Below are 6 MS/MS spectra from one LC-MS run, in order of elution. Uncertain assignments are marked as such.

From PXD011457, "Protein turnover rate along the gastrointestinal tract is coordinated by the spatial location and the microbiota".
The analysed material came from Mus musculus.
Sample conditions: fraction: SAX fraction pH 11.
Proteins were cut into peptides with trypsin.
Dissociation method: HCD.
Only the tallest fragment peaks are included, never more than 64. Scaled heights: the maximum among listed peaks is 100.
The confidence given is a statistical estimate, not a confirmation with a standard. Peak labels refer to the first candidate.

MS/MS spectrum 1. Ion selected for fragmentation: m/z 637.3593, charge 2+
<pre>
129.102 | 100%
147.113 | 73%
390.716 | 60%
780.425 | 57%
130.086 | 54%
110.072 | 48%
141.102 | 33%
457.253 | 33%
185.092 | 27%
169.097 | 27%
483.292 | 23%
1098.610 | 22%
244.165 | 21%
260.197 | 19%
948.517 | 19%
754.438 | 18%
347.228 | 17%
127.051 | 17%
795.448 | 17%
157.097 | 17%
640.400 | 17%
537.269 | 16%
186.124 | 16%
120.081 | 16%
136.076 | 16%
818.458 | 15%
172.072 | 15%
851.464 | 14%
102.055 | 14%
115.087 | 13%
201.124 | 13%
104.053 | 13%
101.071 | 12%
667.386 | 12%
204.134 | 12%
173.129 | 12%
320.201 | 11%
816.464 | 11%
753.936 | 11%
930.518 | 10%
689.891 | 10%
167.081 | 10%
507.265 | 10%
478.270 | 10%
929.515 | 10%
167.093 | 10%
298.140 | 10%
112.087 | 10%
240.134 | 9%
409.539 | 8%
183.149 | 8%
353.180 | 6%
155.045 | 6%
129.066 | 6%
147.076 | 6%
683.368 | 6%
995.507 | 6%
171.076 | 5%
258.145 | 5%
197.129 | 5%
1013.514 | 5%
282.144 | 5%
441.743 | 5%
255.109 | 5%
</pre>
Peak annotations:
imm(Q): 101.071
imm(M): 104.053
imm(R-NH3): 112.087
y1-H2O: 129.102
y1-NH3: 130.086
y1: 147.113
b2-NH3: 169.097
b2: 186.124
y2: 260.197
y3: 347.228
b4: 457.253
y4: 478.270
b9++: 507.265
b6: 667.386
b7: 795.448
y7: 816.464
b9-H2O: 995.507
b9: 1013.514
Putative peptide: GKRDPIQMSLK isolated at M+1 - confident
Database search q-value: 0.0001 | Observed mass: 1272.704 Da (M+1 peak)

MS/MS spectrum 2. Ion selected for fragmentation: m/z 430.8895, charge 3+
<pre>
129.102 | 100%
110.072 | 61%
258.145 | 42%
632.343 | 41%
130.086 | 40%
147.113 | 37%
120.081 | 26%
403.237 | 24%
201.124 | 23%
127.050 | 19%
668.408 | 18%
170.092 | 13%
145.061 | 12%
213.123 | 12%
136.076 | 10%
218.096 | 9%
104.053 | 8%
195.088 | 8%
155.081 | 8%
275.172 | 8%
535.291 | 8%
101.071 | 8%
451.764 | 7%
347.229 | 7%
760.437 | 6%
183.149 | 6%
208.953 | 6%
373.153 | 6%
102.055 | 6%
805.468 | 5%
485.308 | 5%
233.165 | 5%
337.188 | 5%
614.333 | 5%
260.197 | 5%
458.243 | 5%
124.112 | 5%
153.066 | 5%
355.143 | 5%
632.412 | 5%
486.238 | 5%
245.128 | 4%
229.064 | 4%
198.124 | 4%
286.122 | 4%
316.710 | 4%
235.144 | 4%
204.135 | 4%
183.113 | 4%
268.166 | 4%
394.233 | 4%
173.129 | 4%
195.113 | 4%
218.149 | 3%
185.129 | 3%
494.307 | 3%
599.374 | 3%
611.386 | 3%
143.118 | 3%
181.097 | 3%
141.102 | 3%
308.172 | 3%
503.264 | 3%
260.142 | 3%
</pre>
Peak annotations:
imm(M): 104.053
y1-H2O: 129.102
y1-NH3: 130.086
a1: 145.061
y1: 147.113
a2: 258.145
y2: 260.197
int. PGM: 286.122
y3: 347.229
int. PGMS: 373.153
int. PGMSL: 486.238
y9++: 503.264
y5: 535.291
y6-H2O: 614.333
y6: 632.343
y7: 760.437
Putative peptide: [Carbamidomethyl]-DLNMKPGMSLK - leaning
Observed mass: 1289.647 Da

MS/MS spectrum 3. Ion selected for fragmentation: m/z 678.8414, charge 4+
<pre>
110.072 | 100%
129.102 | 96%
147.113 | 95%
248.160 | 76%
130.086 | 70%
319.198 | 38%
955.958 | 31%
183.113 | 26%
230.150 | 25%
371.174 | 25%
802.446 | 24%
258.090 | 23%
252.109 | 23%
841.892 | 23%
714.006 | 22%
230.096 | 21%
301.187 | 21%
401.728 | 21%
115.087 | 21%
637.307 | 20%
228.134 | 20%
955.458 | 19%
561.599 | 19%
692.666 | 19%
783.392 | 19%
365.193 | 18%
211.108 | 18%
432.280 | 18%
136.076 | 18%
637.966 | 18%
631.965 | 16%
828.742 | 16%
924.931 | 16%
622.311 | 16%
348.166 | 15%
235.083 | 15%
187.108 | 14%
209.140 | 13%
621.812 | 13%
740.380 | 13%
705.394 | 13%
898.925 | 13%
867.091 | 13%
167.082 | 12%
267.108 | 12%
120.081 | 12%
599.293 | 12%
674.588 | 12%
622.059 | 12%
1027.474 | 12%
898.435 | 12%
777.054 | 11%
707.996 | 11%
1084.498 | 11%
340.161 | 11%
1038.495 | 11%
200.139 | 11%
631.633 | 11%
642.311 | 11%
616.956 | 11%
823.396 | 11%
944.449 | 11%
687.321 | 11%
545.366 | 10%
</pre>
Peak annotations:
imm(H): 110.072
y1-H2O: 129.102
y1-NH3: 130.086
imm(Y): 136.076
y1: 147.113
a2: 200.139
b2-NH3: 211.108
b2: 228.134
int. PC[Carbamidomethyl]-CO: 230.096
y2-H2O: 230.150
y2: 248.160
int. NH: 252.109
int. PC[Carbamidomethyl]: 258.090
int. HE: 267.108
y3-H2O: 301.187
y3: 319.198
int. PQN: 340.161
b3-NH3: 348.166
b3: 365.193
int. PC[Carbamidomethyl]I: 371.174
y7++: 401.728
y4: 432.280
y5: 545.366
b15+++: 599.293
y21++++: 621.812
y21++++ iso1: 622.059
y21++++ iso2: 622.311
b16+++: 637.307
y6: 705.394
y7: 802.446
y21+++: 828.742
b15++: 898.435
b16++: 955.458
b16++ iso1: 955.958
Putative peptide: INHEGEVNRARYMPQNPC[Carbamidomethyl]IIATK isolated at M+1 - doubtful / INHEGEVNRARYMPQN[Deamidated]PC[Carbamidomethyl]IIATK - doubtful / INHEGEVN[Deamidated]RARYMPQNPC[Carbamidomethyl]IIATK - doubtful
Observed mass: 2711.336 Da (M+1 peak)

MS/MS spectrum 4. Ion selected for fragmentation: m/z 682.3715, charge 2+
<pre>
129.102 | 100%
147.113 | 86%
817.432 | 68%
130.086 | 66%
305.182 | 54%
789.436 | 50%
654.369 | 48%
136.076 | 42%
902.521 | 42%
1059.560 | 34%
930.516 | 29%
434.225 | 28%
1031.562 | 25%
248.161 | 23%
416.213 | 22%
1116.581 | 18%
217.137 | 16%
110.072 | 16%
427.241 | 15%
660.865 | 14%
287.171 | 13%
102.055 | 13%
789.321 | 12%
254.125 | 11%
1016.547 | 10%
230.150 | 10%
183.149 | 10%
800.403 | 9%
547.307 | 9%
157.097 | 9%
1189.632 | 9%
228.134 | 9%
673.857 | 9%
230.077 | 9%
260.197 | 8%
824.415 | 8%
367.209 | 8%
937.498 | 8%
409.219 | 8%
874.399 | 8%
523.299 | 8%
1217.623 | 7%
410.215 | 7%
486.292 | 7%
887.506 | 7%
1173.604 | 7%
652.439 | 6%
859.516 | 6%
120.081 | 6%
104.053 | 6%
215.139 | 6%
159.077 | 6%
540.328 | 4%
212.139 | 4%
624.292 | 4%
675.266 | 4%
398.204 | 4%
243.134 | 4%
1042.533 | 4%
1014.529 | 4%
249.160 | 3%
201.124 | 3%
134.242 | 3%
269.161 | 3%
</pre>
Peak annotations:
imm(E): 102.055
a1: 129.102
y1-NH3: 130.086
imm(Y): 136.076
y1: 147.113
b1: 157.097
int. GT: 159.077
int. IE-CO: 215.139
int. LN: 228.134
y2-H2O: 230.150
int. IE: 243.134
y2: 248.161
y3-H2O: 287.171
y3: 305.182
b6++: 409.219
b3-NH3: 410.215
y4-H2O: 416.213
b3: 427.241
y4: 434.225
b4-NH3: 523.299
b4: 540.328
y5: 547.307
b5: 654.369
parent-NH3++: 673.857
a6: 789.436
b6-NH3: 800.403
b6: 817.432
y7: 824.415
a7: 902.521
b7: 930.516
y8: 937.498
a8: 1031.562
b8-NH3: 1042.533
b8: 1059.560
b9: 1116.581
y10-H2O: 1189.632
b10: 1217.623
Putative peptide: [Carbamyl]-LNRLNYIEGTK - fairly confident
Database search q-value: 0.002 | Observed mass: 1362.728 Da

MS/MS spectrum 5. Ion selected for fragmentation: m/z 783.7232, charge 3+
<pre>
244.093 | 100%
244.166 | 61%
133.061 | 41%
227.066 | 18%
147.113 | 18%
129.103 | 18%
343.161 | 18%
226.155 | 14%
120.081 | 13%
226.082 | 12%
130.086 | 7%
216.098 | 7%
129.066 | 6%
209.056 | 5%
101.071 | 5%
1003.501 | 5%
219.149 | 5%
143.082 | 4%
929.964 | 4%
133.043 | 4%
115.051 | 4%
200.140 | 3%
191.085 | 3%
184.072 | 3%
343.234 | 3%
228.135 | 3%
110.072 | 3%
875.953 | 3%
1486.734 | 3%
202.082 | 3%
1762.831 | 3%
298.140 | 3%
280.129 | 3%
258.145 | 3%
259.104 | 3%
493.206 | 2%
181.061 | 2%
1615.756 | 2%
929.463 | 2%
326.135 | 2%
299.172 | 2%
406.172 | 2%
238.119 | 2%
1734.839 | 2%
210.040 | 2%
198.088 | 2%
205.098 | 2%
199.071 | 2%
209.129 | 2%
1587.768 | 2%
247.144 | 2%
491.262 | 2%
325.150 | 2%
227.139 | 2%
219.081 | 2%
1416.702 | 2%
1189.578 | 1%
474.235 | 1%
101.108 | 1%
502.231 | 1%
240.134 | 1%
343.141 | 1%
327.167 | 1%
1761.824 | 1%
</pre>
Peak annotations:
imm(Q): 101.071
imm(K): 101.108
imm(F): 120.081
y1-H2O: 129.103
y1-NH3: 130.086
imm(C(cam)): 133.043
y1: 147.113
int. SN-H2O: 184.072
int. QV-CO: 200.140
int. SN: 202.082
int. FG: 205.098
a2: 216.098
int. VF-CO: 219.149
b2-H2O: 226.082
y2-H2O: 226.155
b2-NH3: 227.066
y2-NH3: 227.139
int. QV: 228.135
int. GTV-H2O: 240.134
b2: 244.093
y2: 244.166
int. VF: 247.144
int. GTV: 258.145
int. GSN: 259.104
int. NLA: 299.172
b3-H2O: 325.150
b3-NH3: 326.135
b3: 343.161
y3: 343.234
int. FGSN: 406.172
y17++: 929.964
y18++: 1003.501
y12: 1416.702
Putative peptide: DQVFGSNLANLC[Carbamidomethyl]QREN[Deamidated]GTVPK isolated at M+1 - tentative / DQVFGSNLANLC[Carbamidomethyl]QRENGTVPK isolated at M+2 - doubtful
A deamidated peptide is hard to tell from a heavier isotope of the unmodified one.
Observed mass: 2348.148 Da (M+1 peak)

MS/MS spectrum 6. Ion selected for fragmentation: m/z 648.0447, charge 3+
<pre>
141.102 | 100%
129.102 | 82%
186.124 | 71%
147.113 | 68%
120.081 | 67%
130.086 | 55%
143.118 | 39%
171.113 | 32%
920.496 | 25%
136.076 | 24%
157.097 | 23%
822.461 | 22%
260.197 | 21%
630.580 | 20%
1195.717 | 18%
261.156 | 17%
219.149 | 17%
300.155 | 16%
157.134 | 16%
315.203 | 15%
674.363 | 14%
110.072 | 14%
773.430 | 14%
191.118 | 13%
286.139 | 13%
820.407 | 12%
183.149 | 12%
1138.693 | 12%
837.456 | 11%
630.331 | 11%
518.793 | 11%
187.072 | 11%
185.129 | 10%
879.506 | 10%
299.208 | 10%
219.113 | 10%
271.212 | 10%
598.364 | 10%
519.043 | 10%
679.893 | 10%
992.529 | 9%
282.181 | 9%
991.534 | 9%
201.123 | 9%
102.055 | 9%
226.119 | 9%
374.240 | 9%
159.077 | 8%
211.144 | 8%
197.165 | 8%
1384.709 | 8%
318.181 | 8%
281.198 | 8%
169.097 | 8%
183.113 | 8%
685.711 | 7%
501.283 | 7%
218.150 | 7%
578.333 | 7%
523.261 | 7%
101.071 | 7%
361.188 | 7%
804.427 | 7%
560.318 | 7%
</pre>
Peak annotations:
imm(E): 102.055
y1-H2O: 129.102
y1-NH3: 130.086
imm(Y): 136.076
b2-H2O++: 141.102
int. LG-CO: 143.118
y1: 147.113
int. GV: 157.097
int. AI-CO: 157.134
int. PA: 169.097
int. LG: 171.113
int. AI: 185.129
b1: 186.124
b4-H2O++: 219.149
int. GPA: 226.119
y2: 260.197
a2: 271.212
b2-H2O: 281.198
b2-NH3: 282.181
int. GVE: 286.139
b2: 299.208
y12++: 598.364
y13++: 679.893
b7: 804.427
y16++: 822.461
y11: 1138.693
y12: 1195.717
Putative peptide: [Carbamidomethyl]-KLGVEYGPAAIREAGLLK - doubtful / K[Carbamidomethyl]LGVEYGPAAIREAGLLK - doubtful
The site of the modification is ambiguous.
Observed mass: 1941.112 Da